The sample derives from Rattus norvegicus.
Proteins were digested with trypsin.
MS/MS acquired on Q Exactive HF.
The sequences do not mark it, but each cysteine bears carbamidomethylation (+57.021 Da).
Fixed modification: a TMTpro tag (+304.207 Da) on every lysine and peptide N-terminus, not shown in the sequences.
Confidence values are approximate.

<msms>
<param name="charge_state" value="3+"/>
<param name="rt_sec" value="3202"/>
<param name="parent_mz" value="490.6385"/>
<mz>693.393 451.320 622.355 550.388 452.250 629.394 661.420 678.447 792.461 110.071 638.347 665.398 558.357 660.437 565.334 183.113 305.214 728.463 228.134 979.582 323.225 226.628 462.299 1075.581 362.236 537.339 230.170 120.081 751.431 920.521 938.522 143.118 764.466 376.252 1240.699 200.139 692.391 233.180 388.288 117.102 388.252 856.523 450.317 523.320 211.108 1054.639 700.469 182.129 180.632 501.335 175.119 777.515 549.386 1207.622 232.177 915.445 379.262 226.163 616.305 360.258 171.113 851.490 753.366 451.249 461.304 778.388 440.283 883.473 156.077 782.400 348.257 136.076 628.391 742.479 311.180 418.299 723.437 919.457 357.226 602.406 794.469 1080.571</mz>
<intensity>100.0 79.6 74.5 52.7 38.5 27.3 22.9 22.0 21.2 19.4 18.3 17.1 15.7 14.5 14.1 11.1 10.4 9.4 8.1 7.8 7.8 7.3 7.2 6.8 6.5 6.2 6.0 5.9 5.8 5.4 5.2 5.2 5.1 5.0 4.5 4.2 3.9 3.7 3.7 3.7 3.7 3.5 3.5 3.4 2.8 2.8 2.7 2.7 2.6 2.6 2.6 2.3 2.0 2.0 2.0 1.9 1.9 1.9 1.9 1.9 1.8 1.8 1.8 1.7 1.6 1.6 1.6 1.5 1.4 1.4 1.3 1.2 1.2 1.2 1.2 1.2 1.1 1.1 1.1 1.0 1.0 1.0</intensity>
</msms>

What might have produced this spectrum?
M(+15.99)LGAVQVK [almost certain, 99%]

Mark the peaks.
int(LG-CO) at 143.118; int(LG) at 171.113; int(VQ-CO) at 200.139; y1++ at 226.163; int(VQ) at 228.134; whole tag at 305.214; y1 at 451.320; b1 at 452.250; b2-CH4SO at 501.335; a2 at 537.339; y2 at 550.388; b3-CH4SO at 558.357; b2 at 565.334; b3 at 622.355; b4-CH4SO at 629.394; y3-H2O at 660.437; y3-NH3 at 661.420; a4 at 665.398; y3 at 678.447; b4 at 693.393; b5-CH4SO at 728.463; a5 at 764.466; y4 at 777.515; b5 at 792.461; b6-CH4SO at 856.523; b6 at 920.521

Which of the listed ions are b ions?
b1, b2, b3, b4, b5 and b6.

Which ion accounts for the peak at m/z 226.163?
You are looking at y1++ at m/z 226.163, which corresponds to the last residue (K), charge 2+.